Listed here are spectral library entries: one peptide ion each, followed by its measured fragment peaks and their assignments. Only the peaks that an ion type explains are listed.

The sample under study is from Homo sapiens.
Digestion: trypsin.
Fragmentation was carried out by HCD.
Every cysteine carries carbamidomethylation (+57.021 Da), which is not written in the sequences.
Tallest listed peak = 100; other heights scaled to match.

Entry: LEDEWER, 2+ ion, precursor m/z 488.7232
158.093 3 y1-NH3
159.092 9 Imm-W
175.119 33 y1
215.140 66 a2
217.082 2 int. ED-CO
243.135 17 b2
245.077 2 int. ED
287.138 2 y2-NH3
298.118 2 int. EW-H2O
304.163 6 y2
316.131 3 int. EW
358.163 2 b3
431.160 2 int. DEW
473.211 6 y3-NH3
601.273 11 y4-H2O
619.284 34 y4
734.313 100 y5
845.344 10 y6-H2O
863.356 31 y6
Conf.: firm

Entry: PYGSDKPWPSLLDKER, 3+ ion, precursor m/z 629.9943
136.076 12 Imm-Y
175.119 27 y1
233.129 100 a2
244.130 6 int. DK
261.123 16 b2
432.256 31 y3
479.270 17 y8^2
660.368 34 y5
684.880 10 y11^2
805.414 9 y14-H2O^2
814.423 73 y14^2
860.491 14 y7
895.957 74 y15^2
896.462 92 y15^2 13C
931.415 12 b8
957.542 97 y8
1240.672 57 y10
Conf.: firm

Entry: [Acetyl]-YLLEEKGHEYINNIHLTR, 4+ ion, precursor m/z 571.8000
110.073 20 Imm-H
136.077 78 Imm-Y
175.121 27 y1
178.088 63 a1
195.088 6 int. GH
197.130 5 int. LT-H2O
199.182 46 int. LL-CO
206.084 4 b1
215.141 19 int. LT
227.177 22 int. LL
228.135 4 int. IN
229.094 5 int. NN
240.136 9 int. EK-H2O
243.137 7 int. LE
258.146 6 int. EK
263.662 34 y4^2
276.169 9 y2
319.169 45 b2
389.257 29 y3
434.246 19 y7^2
490.791 9 y8^2
492.266 10 y16^4
492.513 11 y16^4 13C
520.534 23 y17^4
520.784 24 y17^4 13C
526.314 100 y4
532.293 7 y13^3
532.624 11 y13^3 13C
575.308 19 y14^3
618.319 44 y15^3
636.846 8 y10^2
637.347 8 y10^2 13C
656.015 90 y16^3
693.708 31 y17^3
733.886 18 y12^2
736.419 18 y6-NH3
753.444 9 y6
797.930 11 y13^2
823.404 26 b13^2
850.466 7 y7-NH3
862.449 10 y14^2
867.487 39 y7
926.983 23 y15^2
980.566 9 y8
1143.626 20 y9
Conf.: firm